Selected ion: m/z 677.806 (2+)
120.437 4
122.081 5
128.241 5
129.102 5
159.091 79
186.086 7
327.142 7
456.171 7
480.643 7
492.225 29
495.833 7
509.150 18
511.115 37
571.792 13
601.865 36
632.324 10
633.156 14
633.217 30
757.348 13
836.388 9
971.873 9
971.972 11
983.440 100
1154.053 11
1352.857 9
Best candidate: ANWPENDFYAK - high
PTMs: none
Matched intensity: 50%
Taxon: Spironucleus salmonicida
Neutral mass: 1353.597 Da
Residues the ladder does not order: A1-N2, P4-E5, N6-K11
Marked peaks: y8 (983.440) | W immonium (159.091) | y8++ (492.225) | y6 (757.348) | b2 (186.086) | internal PEND (456.171) | y1-H2O (129.102)

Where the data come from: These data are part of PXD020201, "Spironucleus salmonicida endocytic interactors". Material from Spironucleus salmonicida was analysed. The study looks at the endocytic system of Giardia lamblia and related metamonads, including clathrin heavy chain (CHC) and light chain across lineages. For Spironucleus salmonicida, HA-tagged CHC interactors were identified by native (non-cross-linked) co-immunoprecipitation, with co-IPs from non-transgenic wild-type parasites as controls. Proteolysis was carried out with trypsin. The spectra were recorded on Orbitrap Fusion Lumos.